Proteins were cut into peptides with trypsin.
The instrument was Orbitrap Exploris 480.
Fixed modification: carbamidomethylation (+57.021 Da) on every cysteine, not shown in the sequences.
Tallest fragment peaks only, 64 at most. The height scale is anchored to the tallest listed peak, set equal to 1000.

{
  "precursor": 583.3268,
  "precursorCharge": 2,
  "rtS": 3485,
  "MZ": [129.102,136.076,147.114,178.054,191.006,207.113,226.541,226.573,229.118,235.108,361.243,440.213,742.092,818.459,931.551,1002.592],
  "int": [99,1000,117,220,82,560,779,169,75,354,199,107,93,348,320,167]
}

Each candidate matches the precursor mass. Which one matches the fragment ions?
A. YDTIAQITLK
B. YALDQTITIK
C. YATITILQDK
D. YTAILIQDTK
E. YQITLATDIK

The answer is B.

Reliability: 99%
Ions assigned: {"y1-H2O": 129.102, "Y immonium": 136.076, "y1": 147.114, "a2": 207.113, "internal LD": 229.118, "b2": 235.108, "y3": 361.243, "y7": 818.459, "y8": 931.551, "y9": 1002.592}